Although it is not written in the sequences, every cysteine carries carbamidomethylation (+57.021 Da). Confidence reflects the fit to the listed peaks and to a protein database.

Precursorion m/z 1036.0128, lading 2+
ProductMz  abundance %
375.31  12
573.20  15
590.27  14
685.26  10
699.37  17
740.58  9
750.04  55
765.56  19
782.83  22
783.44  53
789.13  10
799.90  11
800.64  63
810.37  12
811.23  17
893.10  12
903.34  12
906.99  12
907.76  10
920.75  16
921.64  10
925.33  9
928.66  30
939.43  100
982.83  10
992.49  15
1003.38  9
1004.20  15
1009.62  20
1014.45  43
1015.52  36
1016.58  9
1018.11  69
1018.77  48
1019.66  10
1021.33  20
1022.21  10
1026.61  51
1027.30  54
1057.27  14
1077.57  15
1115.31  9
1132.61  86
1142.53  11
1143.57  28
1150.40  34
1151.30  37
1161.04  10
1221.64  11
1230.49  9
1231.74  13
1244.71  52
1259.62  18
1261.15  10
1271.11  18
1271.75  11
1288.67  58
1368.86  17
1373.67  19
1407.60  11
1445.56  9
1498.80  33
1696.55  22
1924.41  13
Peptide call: [-17.0265]-QSMGGEPIGVGFQPTNIDIK, probable
PTMs: cyclisation to pyroglutamate on the N-terminus; Chemical formula: C91H143N23O30S; Precursor mass error: +0.9 ppm; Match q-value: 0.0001; Stretches of unproven order: Q1-E6, P7-I8, G11-F12, T15-I17, D18-K20
Fragment matches: {"b10": 939.43, "y10": 1132.61, "y7": 800.64, "y12": 1288.67, "y14^2": 750.04, "p-H2O^2": 1027.30, "b8": 783.44, "y14": 1498.80, "y8": 928.66, "b12": 1143.57, "b14": 1368.86, "b6": 573.20, "y11": 1231.74, "y3": 375.31, "b13 or y12-NH3": 1271.75}

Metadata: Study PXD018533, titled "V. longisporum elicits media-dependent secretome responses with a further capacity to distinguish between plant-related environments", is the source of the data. Taxonomy: Verticillium longisporum. Digestion: trypsin. Spectra were acquired by CID fragmentation; the instrument was LTQ Orbitrap Velos. Fragment tolerance: 0.5 m/z.